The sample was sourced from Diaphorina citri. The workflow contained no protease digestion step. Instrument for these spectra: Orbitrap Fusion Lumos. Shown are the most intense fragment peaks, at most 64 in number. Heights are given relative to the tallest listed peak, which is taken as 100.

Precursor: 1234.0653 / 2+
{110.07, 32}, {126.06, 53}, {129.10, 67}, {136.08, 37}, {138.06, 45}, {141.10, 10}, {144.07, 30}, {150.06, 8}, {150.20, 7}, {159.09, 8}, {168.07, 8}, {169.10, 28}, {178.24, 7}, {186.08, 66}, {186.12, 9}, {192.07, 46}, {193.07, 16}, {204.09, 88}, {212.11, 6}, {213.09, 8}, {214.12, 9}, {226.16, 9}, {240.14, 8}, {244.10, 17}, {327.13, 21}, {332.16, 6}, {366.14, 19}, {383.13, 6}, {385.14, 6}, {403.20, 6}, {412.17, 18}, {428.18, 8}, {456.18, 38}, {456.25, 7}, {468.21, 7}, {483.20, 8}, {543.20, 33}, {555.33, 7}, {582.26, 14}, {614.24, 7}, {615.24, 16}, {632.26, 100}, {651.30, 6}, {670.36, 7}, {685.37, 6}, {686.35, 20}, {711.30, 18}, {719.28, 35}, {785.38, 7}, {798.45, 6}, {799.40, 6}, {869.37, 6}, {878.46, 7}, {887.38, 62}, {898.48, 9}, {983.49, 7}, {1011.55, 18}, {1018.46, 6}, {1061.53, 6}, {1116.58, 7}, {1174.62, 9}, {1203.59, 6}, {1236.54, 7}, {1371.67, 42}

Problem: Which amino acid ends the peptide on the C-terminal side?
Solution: Alanine (A)

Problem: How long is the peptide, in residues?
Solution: It contains 22 residues.

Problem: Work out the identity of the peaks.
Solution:
- y6, 632.26
- y7, 719.28
- y9, 887.38
- b2, 214.12
- b4, 456.25
- b5, 555.33
- b6, 670.36
- b7, 785.38
- b8, 898.48
- b9, 1011.55
- b10, 1174.62
- y6-H2O, 614.24
- y9-H2O, 869.37
- a2, 186.12
- int(PDN), 327.13
- int(YEY), 456.18
- int(PASPD), 468.21
- int(PDNES), 543.20
- imm(Y), 136.08

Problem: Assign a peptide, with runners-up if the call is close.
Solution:
1) NVNKVDDLIYEYNPASPDNESA: firm